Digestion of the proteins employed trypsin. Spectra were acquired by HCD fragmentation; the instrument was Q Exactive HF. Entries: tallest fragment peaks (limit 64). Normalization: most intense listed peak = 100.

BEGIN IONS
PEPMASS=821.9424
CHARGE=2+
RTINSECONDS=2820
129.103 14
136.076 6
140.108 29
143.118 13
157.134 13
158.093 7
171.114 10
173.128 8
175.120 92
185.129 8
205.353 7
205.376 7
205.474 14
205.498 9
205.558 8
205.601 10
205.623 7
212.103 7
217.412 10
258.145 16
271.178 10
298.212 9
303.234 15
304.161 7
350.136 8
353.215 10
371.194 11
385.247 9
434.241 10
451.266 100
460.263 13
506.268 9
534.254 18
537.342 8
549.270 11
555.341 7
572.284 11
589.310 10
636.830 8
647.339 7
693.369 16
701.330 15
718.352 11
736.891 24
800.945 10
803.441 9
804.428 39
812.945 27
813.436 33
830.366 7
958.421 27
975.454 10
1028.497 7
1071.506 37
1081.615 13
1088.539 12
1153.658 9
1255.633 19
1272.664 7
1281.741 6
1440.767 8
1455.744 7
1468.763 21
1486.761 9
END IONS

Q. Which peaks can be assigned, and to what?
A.
- y1, 175.120
- y8-NH3, 1071.506
- precursor-NH3²⁺, 813.436
- y7-NH3, 958.421
- precursor-H2O²⁺, 812.945
- y11²⁺, 736.891
- b12, 1468.763
- y9-NH3, 1255.633
- y10²⁺, 693.369
- b3, 258.145
- y5-NH3, 701.330
- a2, 143.118
- y3, 460.263
- y8, 1088.539
- int. LQE, 371.194
- y5, 718.352
- y4-NH3, 572.284
- y4, 589.310
- b2, 171.114
- y7, 975.454
- b4-H2O, 353.215
- int. IK[+56.0262], 298.212
- int. SIK[+56.0262], 385.247
- b5-H2O, 537.342
- y9²⁺, 636.830
- a12, 1440.767
- y1-NH3, 158.093
- y9, 1272.664
- y11-NH3, 1455.744
- y2, 304.161
- b5, 555.341
- y6-NH3, 830.366

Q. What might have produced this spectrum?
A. GISIK[+56.0262]LQEEERER 0.90

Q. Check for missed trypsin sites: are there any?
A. 1 (after R11).

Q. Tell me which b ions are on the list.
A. b2, b3, b5 and b12.

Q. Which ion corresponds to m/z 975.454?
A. m/z 975.454 is y7: the last 7 residues (QEEERER), charge 1+.

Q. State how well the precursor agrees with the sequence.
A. The theoretical value, m/z 821.9416, yields a relative error of +1.0 ppm.